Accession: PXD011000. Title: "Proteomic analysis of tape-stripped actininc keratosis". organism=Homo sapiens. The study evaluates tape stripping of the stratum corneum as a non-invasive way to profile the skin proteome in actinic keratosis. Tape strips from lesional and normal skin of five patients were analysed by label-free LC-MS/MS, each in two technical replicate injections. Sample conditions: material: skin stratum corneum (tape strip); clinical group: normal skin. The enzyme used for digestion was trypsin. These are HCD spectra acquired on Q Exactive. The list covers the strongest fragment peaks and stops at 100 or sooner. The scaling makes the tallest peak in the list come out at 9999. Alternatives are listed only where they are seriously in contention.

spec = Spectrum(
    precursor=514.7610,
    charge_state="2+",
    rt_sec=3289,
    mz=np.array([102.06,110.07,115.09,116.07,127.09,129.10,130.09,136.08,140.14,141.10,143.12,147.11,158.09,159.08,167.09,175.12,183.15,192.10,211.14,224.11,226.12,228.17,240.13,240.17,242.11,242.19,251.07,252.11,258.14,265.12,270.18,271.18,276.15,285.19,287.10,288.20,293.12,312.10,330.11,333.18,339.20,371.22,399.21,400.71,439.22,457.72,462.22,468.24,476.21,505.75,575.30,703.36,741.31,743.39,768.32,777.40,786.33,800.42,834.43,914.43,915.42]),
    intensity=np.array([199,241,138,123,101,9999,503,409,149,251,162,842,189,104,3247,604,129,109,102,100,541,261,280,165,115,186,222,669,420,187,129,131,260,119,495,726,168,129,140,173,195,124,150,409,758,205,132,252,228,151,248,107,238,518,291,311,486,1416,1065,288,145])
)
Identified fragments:
* 175.12 = y1 +R
* 288.20 = y2 +L
* 777.40 = y7
* 834.43 = y8 +G
* 252.11 = b2 +[Carbamidomethyl]-HG
* 741.31 = b7
* 158.09 = y1-NH3
* 271.18 = y2-NH3
* 167.09 = a1
* 224.11 = a2
* 505.75 = prec-H2O^2
* 102.06 = immonium E
* 110.07 = immonium H
Possible sequences:
1. [Carbamidomethyl]-HGSSSVELR (confidence 55%)
2. H[Carbamidomethyl]GSSSVELR (confidence 30%)
Same sequence; the site is what is uncertain.
Protein match: Filaggrin-2 (FLG2, Q5D862) | Location: 197-205 | Precursor neutral mass: 1027.507 Da